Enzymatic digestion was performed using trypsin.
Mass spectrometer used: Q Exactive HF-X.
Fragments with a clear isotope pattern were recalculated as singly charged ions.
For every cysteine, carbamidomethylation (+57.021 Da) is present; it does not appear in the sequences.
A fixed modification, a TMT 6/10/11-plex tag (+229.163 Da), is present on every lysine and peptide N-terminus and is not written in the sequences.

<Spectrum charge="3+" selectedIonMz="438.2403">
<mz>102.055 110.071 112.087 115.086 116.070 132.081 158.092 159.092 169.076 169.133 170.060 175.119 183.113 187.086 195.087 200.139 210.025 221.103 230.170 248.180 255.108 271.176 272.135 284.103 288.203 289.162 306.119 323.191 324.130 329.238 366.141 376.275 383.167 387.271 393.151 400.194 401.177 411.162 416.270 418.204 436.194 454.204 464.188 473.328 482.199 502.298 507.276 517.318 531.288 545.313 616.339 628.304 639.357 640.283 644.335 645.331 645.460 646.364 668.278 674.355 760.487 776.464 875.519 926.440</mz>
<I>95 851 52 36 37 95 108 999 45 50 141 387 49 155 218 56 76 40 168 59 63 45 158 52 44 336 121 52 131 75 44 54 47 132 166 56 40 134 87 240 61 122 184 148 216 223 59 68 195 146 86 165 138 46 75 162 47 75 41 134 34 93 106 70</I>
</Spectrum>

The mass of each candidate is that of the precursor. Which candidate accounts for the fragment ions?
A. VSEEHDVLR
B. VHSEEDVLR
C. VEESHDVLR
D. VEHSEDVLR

A, that is, VSEEHDVLR.

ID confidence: 0.99
Peak labels:
m/z 102.055: immonium E
m/z 110.071: immonium H
m/z 112.087: immonium R-17
m/z 158.092: y1-17
m/z 175.119: y1
m/z 230.170: whole tag
m/z 271.176: y2-17
m/z 288.203: y2
m/z 329.238: b1
m/z 387.271: y3
m/z 416.270: b2
m/z 502.298: y4
m/z 517.318: a3
m/z 545.313: b3
m/z 639.357: y5
m/z 646.364: a4
m/z 674.355: b4
m/z 926.440: b6